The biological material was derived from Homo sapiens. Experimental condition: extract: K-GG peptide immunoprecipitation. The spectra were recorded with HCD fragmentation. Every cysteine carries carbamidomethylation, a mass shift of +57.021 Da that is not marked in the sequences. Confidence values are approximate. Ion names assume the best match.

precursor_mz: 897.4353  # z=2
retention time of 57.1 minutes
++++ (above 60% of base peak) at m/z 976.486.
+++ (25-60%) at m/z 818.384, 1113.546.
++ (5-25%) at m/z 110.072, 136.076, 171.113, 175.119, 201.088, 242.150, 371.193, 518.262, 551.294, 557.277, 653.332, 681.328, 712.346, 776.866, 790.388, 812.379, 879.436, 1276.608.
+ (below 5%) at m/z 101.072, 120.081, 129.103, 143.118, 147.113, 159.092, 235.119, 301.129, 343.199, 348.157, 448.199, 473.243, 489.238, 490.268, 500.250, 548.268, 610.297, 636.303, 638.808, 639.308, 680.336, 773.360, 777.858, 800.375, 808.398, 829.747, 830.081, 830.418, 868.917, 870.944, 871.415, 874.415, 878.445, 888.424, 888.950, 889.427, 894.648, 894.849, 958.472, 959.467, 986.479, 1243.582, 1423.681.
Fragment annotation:
* 101.07 = immonium Q
* 110.07 = immonium H
* 120.08 = immonium F
* 136.08 = immonium Y
* 143.12 = a2
* 171.11 = b2
* 175.12 = y1
* 201.09 = internal-AE
* 235.12 = internal-HP
* 242.15 = b3
* 301.13 = internal-YH
* 343.20 = a4
* 348.16 = internal-AEF
* 371.19 = b4
* 448.20 = internal-FYH
* 490.27 = a5
* 500.25 = b5-18
* 518.26 = b5
* 548.27 = y9-18^2+
* 551.29 = y4
* 557.28 = y9^2+
* 638.81 = y10^2+
* 639.31 = y10^2+ isotope
* 653.33 = a6
* 680.34 = y5
* 681.33 = b6
* 712.35 = y11^2+
* 776.87 = y12^2+
* 790.39 = y6-18
* 800.38 = b7-18
* 808.40 = y6
* 812.38 = y13^2+
* 818.38 = b7
* 868.92 = y14^2+
* 879.44 = y7
* 888.42 = precursor-18^2+
* 958.47 = y8-18
* 959.47 = y8-17
* 976.49 = y8
* 986.48 = b9
* 1113.55 = y9
* 1243.58 = b11
* 1276.61 = y10
* 1423.68 = y11
Likeliest peptide: GLAEFYHPAQEYNVR (confidence 0.99)
Modified residues: none | Monoisotopic mass: 1792.8533 Da | Precursor error: +1.5 ppm | Explained intensity: 88% | Bond coverage: 12 of 14 | Source protein: Casein kinase II subunit alpha' (CSNK2A2, P19784) | Taxon: Homo sapiens | Residues the ladder does not order: Y12-V14